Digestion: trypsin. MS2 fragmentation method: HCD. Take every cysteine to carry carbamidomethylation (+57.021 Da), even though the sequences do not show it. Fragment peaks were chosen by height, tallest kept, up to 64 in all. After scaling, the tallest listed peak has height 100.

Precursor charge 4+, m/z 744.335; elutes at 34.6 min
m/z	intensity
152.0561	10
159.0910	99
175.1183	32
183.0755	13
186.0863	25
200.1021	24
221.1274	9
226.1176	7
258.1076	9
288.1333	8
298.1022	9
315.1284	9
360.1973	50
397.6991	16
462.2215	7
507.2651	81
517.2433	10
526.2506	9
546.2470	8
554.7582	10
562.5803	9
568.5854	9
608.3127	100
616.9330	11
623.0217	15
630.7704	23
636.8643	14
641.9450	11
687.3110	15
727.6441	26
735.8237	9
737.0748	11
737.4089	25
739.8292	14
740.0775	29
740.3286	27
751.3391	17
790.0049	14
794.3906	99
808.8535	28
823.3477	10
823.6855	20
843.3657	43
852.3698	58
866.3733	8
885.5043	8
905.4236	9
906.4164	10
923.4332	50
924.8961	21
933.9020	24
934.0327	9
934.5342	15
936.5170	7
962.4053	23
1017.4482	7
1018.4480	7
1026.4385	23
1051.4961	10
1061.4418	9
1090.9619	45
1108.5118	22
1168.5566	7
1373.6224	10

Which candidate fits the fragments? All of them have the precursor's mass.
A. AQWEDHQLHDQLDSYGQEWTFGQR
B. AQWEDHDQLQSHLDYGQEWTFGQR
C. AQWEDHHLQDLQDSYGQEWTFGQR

C fits best.

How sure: 99%
Assigned peaks:
W immonium 159.09
y1 175.12
b2-NH3 183.08
int(GQ) 186.09
b2 200.10
int(QE) 258.11
int(WT) 288.13
int(GQE) 315.13
y3 360.20
y6^2 397.70
y7^2 462.22
y4 507.27
y8-H2O^2 517.24
y8^2 526.25
y9-NH3^2 546.25
y9^2 554.76
b14^3 568.59
y5 608.31
b10^2 630.77
b16^3 641.95
b11^2 687.31
b18^3 727.64
precursor-H2O^4 739.83
precursor-NH3^4 740.08
precursor-NH3^4 M+1 740.33
b12^2 751.34
y6 794.39
b13^2 808.85
b20^3 823.35
b20^3 M+1 823.69
b14-H2O^2 843.37
b14^2 852.37
y7-H2O 905.42
y7 923.43
b15-H2O^2 924.90
b15^2 933.90
b16^2 962.41
b8 1017.45
b8 M+1 1018.45
b17^2 1026.44
y8 1051.50
b18^2 1090.96
y9 1108.51
b11 1373.62